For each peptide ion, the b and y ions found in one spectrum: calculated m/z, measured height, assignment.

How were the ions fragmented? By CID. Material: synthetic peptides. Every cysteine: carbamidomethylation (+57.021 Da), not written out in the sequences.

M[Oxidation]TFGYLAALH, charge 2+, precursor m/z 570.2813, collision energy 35
249.090  43 b2
269.161  8 y2
340.198  23 y3
344.195  1 y6^2
396.159  28 b3
411.235  34 y4
446.240  5 y8^2
453.180  8 b4
496.764  5 y9^2
524.319  45 y5
616.244  9 b5
687.382  23 y6
729.328  10 b6
744.404  100 y7
800.365  10 b7
871.402  4 b8
891.472  81 y8
984.486  8 b9
992.520  7 y9

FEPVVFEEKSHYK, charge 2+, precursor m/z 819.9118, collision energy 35
277.118  3 b2
310.176  3 y2
374.171  2 b3
447.235  3 y3
473.239  3 b4
534.267  11 y4
572.308  7 b5
583.796  4 y9^2
662.362  6 y5
665.327  2 b11^2
681.856  100 y11^2
719.376  4 b6
746.378  6 y12^2
791.405  16 y6
848.419  2 b7
920.447  7 y7
977.461  4 b8
1067.516  27 y8
1105.556  3 b9
1166.584  14 y9
1192.589  2 b10
1265.652  2 y10
1329.647  3 b11
1362.705  8 y11
1492.711  1 b12

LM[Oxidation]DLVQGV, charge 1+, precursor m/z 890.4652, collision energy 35
261.127  2 b2
303.166  6 y3
376.154  38 b3
402.235  5 y4
489.238  30 b4
515.319  6 y5
588.306  100 b5
630.346  8 y6
716.365  93 b6
773.386  43 b7
777.381  1 y7

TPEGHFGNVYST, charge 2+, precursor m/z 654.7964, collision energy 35
199.108  1 b2
207.098  11 y2
328.150  2 b3
335.153  4 b6^2
370.161  14 y3
420.685  3 b8^2
462.714  1 y8^2
469.229  6 y4
470.220  18 b9^2
491.225  2 y9^2
522.231  6 b5
551.751  55 b10^2
555.746  6 y10^2
583.272  4 y5
595.267  74 b11^2
604.273  19 y11^2
640.294  4 y6
669.299  7 b6
726.321  3 b7
787.362  9 y7
840.363  16 b8
924.421  1 y8
939.432  100 b9
981.442  8 y9
1102.495  83 b10
1110.485  5 y10
1189.527  3 b11

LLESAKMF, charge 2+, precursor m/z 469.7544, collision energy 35
166.086  6 y1
227.175  41 b2
297.127  5 y2
321.695  1 b6^2
356.218  23 b3
413.212  63 y7^2
425.222  8 y3
443.250  4 b4
496.259  7 y4
514.287  4 b5
583.291  28 y5
642.382  4 b6
712.333  100 y6
773.423  15 b7
825.417  41 y7